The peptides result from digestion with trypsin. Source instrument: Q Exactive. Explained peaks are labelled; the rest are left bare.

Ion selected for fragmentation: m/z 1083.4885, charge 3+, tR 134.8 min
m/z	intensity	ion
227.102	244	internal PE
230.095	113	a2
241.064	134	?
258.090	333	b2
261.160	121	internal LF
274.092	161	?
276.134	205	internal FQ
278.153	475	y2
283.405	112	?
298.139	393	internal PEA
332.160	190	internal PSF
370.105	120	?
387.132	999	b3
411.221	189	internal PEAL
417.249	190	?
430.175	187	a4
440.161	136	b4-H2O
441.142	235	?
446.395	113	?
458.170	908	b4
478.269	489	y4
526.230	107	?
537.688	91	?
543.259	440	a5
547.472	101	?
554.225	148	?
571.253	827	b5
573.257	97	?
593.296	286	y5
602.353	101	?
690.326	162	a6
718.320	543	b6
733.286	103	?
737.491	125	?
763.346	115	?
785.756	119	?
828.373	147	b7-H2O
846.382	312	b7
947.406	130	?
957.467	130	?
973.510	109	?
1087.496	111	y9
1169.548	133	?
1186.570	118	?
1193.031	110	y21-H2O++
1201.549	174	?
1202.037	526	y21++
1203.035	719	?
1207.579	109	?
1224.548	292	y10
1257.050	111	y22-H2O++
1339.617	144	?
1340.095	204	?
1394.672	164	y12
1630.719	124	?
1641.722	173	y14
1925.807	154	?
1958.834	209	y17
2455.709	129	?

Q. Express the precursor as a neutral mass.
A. Take the m/z, subtract 1.00728, multiply what remains by 3, and you get 3247.444 Da.

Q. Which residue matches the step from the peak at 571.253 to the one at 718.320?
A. The separation is 147.067, consistent with phenylalanine (F) at residue mass 147.068.

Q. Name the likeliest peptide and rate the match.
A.
* C[+57.0215]PEALFQPSFLGMESC[+57.0215]GIHETTYN[+0.9840]SIMK | secure

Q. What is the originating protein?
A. Actin gamma 1 (actb2, A0A671WC55), residues 287 to 314 (other genes whose proteins hold it: 2).

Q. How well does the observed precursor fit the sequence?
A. The m/z calculates to 1083.4851, so the error is +3.2 ppm.

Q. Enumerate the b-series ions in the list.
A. b2, b3, b4, b5, b6 and b7.

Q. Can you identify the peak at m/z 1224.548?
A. m/z 1224.548 is due to y10, that is, the last 10 residues (HETTYNSIMK), charge 1+.